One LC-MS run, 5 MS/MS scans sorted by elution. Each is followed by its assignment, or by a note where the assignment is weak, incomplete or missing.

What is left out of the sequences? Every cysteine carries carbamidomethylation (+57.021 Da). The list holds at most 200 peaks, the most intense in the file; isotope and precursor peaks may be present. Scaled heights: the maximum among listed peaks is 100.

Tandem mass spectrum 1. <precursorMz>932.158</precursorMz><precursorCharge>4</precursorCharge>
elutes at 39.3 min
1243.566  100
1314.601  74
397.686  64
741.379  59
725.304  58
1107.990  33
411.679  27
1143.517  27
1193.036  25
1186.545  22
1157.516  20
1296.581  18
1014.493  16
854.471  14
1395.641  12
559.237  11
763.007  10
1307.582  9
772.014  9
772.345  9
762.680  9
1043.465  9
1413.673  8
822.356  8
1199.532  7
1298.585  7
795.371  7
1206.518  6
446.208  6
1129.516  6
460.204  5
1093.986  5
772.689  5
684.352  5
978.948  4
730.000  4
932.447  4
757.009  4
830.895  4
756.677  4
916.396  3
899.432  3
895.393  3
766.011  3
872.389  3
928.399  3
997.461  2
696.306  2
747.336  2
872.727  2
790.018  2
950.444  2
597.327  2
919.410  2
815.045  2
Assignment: no confident match
Measured neutral mass: 3724.603 Da

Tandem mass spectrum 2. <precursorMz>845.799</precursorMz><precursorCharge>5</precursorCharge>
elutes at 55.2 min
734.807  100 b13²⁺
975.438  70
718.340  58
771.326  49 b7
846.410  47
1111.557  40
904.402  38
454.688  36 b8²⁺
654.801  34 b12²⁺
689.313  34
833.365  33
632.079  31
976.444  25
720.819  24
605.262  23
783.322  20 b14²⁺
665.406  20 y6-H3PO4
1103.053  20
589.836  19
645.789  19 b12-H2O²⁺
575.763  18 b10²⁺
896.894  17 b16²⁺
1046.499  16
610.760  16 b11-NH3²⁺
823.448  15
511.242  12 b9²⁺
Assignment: DREGPTDHLESACPLNLPLQNNHTAADMYLSPVRS[+79.9663]PK with an M+1 precursor - tentative, 45%; alternatively DREGPTDHLESACPLNLPLQNNHTAADMY[+79.9663]LSPVRSPK with an M+1 precursor - doubtful, 5%; alternatively another sequence or form - tentative, 50%
The site of the modification is ambiguous.
Measured neutral mass: 4223.959 Da (M+1 peak)

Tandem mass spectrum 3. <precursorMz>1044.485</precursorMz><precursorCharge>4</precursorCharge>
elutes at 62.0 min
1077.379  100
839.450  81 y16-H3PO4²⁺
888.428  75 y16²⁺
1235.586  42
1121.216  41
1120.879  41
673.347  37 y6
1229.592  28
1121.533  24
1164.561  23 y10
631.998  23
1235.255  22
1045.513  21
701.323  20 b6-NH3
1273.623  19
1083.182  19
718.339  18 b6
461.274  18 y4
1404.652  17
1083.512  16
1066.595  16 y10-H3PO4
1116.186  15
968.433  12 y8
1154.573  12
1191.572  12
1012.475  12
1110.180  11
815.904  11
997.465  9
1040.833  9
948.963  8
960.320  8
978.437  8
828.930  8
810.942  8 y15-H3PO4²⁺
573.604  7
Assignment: FNIDEVLQEWEAEHGKEETN[+0.9840]GPSNQKPVKS[+79.9663]PDNSIK - tentative, 55%; alternatively another sequence or form - tentative, 45%
Measured neutral mass: 4173.911 Da

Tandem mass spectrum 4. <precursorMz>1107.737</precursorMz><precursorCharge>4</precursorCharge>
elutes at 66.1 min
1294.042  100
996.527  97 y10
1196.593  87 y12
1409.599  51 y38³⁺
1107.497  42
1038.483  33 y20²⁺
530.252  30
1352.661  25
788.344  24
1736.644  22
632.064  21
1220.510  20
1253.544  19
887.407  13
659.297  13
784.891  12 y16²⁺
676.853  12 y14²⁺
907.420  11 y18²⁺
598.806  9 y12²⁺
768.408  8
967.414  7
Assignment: LSNPQIEWQNSTIDS[+79.9663]EDGEQFDNMTDGVAEPMHGSLAGVK with an M+1 precursor - doubtful, 35%; alternatively LSNPQIEWQNS[+79.9663]TIDSEDGEQFDNMTDGVAEPMHGSLAGVK with an M+1 precursor - doubtful, 10%; alternatively LS[+79.9663]NPQIEWQNSTIDSEDGEQFDNMTDGVAEPMHGSLAGVK with an M+1 precursor - doubtful, 5%; alternatively LSNPQIEWQNST[+79.9663]IDSEDGEQFDNMTDGVAEPMHGSLAGVK with an M+1 precursor - doubtful, 5%; alternatively another sequence or form - tentative, 45%
The site of the modification is ambiguous.
Measured neutral mass: 4426.919 Da (M+1 peak)

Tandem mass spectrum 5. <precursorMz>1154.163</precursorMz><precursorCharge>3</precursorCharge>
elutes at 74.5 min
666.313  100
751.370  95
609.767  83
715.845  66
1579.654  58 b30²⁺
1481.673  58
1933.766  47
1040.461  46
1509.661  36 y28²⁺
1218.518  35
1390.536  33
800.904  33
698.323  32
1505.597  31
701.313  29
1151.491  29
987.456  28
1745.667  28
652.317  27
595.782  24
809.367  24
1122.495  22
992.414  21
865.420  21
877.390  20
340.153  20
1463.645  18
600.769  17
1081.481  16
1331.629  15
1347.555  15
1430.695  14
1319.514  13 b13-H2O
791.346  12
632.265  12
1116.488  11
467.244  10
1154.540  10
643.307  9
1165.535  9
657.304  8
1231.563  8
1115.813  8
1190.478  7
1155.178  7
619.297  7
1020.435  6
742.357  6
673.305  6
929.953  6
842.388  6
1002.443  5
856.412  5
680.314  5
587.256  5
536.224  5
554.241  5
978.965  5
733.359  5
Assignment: FAS[+79.9663]GNTVADGYSSSDSFTSDPEQIGSNVTRQR - doubtful, 20%; alternatively CPVFAFQSSDTESDELSEVLQDS[+79.9663]CFLQIK with an M+1 precursor - doubtful, 10%; alternatively another sequence or form - leaning, 70%
Different peptides fit this precursor.
Measured neutral mass: 3459.467 Da

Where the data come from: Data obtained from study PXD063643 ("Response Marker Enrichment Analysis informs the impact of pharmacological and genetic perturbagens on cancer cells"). The sample was prepared from Homo sapiens. Conditions of this sample: strain: HL-60; material: acute myeloid leukaemia cell line cells; health: acute myeloid leukaemia; treatment: cytarabine; dose: 2 µM; time: 6 h; extract: phosphopeptide enrichment (TiO2). Digestion enzyme: trypsin. Note that the instrument was Q Exactive.